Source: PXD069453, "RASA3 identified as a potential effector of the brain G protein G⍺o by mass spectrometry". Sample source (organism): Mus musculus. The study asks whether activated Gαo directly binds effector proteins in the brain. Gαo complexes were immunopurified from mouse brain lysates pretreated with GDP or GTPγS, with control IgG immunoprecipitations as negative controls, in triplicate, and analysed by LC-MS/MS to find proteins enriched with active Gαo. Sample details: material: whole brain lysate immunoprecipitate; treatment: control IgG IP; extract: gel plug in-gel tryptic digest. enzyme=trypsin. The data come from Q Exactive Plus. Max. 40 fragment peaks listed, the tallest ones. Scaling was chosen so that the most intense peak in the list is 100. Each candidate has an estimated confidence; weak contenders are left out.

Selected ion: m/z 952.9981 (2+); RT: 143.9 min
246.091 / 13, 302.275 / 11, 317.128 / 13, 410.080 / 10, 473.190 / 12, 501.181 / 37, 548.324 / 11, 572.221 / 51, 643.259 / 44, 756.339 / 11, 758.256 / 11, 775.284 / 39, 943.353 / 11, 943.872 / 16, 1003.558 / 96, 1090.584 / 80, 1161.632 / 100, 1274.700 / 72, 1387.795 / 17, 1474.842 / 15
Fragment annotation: {"y4": 548.324, "y9": 1003.558, "y10 +S": 1090.584, "y11 +A": 1161.632, "y12 +L": 1274.700, "y13 +L": 1387.795, "y14 +S": 1474.842, "b2 +MN": 246.091, "b3 +A": 317.128, "b5-NH3": 501.181}
Sequence: MNANSLLASPTGLSPYLR (0.99)
Modified residues: none; Formula: C83H137N23O26S; Monoisotopic mass: 1903.9826 Da; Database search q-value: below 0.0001; Precursor neutral mass: 1903.982 Da